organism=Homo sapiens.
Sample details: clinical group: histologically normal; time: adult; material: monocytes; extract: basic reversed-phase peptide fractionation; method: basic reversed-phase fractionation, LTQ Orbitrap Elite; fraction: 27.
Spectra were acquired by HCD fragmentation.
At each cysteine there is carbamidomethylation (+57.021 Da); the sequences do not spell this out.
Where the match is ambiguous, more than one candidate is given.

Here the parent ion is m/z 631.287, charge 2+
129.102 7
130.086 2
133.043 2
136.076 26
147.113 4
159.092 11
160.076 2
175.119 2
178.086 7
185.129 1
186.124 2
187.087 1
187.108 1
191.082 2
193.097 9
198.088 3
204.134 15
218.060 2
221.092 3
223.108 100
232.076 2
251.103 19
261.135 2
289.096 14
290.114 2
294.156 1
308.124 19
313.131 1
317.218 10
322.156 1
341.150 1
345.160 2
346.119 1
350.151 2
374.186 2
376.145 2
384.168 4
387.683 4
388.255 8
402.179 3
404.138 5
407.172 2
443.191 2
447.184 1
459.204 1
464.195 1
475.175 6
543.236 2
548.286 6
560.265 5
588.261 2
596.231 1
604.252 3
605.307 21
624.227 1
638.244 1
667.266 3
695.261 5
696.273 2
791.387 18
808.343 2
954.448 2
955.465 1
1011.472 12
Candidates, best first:
1. SYGYWGCAIGK	99%
Chemical formula: C58H80N14O16S
Theoretical neutral mass: 1260.5597 Da
Explained intensity: 84%
Bonds covered: 9 of 10
Protein's organism: Homo sapiens
Measured neutral mass: 1260.559 Da
Stretches of unproven order: S1-Y2
Fragment ions:
mz,ion
129.102,y1-H2O
130.086,y1-NH3
133.043,C(cam) immonium
136.076,Y immonium
147.113,y1
159.092,W immonium
185.129,int(AI)
186.124,y2-H2O
187.108,y2-NH3
193.097,int(YG-CO)
204.134,y2
218.060,int(GC)
221.092,int(YG)
223.108,a2
232.076,int(CA)
251.103,b2
289.096,int(GCA)
290.114,b3-H2O
308.124,b3
317.218,y3
322.156,int(YW-CO)
345.160,int(CAI)
350.151,int(YW)
387.683,y7-NH3++
388.255,y4
402.179,int(GCAI)
404.138,int(WGC)
407.172,int(GYW)
464.195,int(GYWG)
475.175,int(WGCA)
548.286,y5
605.307,y6
696.273,b6-H2O
791.387,y7
954.448,y8
1011.472,y9